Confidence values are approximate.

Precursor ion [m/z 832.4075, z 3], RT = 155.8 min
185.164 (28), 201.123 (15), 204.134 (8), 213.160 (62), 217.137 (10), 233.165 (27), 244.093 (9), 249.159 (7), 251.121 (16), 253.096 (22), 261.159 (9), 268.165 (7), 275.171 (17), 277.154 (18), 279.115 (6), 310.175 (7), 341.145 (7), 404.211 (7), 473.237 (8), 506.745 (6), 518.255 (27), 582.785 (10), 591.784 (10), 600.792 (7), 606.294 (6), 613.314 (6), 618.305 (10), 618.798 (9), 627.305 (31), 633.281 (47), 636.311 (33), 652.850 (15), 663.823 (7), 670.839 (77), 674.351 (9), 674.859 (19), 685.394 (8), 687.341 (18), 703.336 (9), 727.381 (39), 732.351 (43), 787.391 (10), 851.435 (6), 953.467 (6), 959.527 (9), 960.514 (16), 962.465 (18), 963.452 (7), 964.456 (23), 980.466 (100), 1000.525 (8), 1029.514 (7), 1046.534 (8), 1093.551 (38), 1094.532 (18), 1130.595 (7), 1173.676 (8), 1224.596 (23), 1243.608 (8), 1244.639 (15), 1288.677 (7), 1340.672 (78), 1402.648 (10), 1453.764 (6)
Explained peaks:
m/z 204.134: y2
m/z 275.171: y3
m/z 404.211: y4
m/z 518.255: y5
m/z 633.281: y6
m/z 732.351: y7
m/z 980.466: y9
m/z 1093.551: y10
m/z 1224.596: y11
m/z 787.391: b6
m/z 600.792: b10 2+
m/z 636.311: b11 2+
m/z 1402.648: b12
m/z 251.121: y5-NH3 2+
m/z 962.465: y9-H2O
m/z 963.452: y9-NH3
m/z 591.784: b10-H2O 2+
m/z 627.305: b11-H2O 2+
Likeliest peptide: [Carbamyl]-LFKMHSPQTSAMLFTVDNEAGK 98%
Modified residues: carbamylation on the N-terminus
Calculated mass: 2494.1985 Da
Matched intensity: 38%
Bonds covered: 11 of 21
Protein match: Alanine--tRNA ligase, cytoplasmic (AARS1, P49588)
Taxon: Homo sapiens
Observed mass: 2494.201 Da

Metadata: The biological material was derived from Homo sapiens. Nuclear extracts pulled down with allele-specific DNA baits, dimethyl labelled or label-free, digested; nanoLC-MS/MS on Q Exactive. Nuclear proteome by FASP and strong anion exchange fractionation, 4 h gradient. Sample conditions: strain: LoVo. Digestion of the proteins employed trypsin. How were the ions fragmented? By HCD.